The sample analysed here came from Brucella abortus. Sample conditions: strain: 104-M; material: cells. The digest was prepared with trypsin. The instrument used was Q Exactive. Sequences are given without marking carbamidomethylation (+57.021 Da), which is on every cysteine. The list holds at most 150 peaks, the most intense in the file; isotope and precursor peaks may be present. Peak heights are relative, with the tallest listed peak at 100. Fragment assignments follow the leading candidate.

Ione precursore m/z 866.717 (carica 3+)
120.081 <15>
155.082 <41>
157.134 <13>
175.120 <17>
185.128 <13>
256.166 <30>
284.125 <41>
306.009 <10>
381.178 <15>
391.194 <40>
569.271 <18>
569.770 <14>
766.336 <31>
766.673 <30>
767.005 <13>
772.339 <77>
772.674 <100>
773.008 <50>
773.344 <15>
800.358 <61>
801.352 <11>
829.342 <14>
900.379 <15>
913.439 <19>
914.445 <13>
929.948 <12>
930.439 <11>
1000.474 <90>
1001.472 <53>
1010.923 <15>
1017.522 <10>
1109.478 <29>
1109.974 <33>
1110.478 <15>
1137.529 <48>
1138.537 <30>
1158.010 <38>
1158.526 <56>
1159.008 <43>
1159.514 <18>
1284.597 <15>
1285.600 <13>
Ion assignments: 175.120 y(1) +R, 391.194 y(3) +SE, 800.358 y(6) +FFD, 913.439 y(7) +L, 1000.474 y(8) +S, 1137.529 y(9) +H, 569.271 y(9)(2+), 1284.597 y(10) +F, 1109.478 y(19)(2+), 1158.010 y(20)(2+) +P, 772.339 y(20)(3+), 155.082 b(2) +PG, 284.125 b(3) +E, 381.178 b(4) +P, 120.081 imm F, 569.770 y(9)(2+) iso1, 772.674 y(20)(3+) iso1, 773.008 y(20)(3+) iso2, 773.344 y(20)(3+) iso3, 914.445 y(7) iso1, 1001.472 y(8) iso1, 1109.974 y(19)(2+) iso1, 1110.478 y(19)(2+) iso2, 1138.537 y(9) iso1, 1285.600 y(10) iso1
Proposed sequence: PGEPPTMDSAEAMFHSLFFDSER
Conf.: probable
Not ruled out: none found
Calculated monoisotopic mass: 2597.1203 Da
Protein: DNA-directed RNA polymerase subunit beta (rpoB, Q57CP8)
Taxon: Brucella abortus
Observed mass: 2597.129 Da